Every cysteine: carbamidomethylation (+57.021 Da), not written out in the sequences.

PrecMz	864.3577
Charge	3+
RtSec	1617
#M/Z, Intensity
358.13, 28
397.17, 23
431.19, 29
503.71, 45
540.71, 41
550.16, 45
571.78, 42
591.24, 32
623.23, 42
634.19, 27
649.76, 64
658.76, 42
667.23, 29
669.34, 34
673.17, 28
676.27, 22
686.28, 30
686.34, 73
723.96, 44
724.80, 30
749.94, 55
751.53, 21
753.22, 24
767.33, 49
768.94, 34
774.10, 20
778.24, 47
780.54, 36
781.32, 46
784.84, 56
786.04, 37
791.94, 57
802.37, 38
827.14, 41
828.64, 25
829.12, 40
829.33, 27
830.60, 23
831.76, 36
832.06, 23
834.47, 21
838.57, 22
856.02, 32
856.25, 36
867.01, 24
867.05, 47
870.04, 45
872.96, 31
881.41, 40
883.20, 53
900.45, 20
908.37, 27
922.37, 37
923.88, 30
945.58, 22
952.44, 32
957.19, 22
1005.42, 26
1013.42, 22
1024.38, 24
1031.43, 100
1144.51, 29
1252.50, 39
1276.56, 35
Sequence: EQTTHDEADAM(ox)AMIDDDPSTEPR
Reliability: 60%
Neutral mass: 2590.051 Da
Labelled peaks: 540.71 b10-H2O++, 623.23 b11++, 649.76 b12-H2O++, 658.76 b12++, 686.34 y6+, 829.33 b15-H2O++, 1013.42 y9-H2O+, 1031.43 y9+, 1144.51 y10+

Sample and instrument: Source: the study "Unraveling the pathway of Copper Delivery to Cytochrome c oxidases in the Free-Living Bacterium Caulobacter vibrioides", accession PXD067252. Species of origin: Caulobacter vibrioides NA1000. Experimental condition: strain: NA1000; material: whole cells. Digestion: trypsin. Run on timsTOF Pro.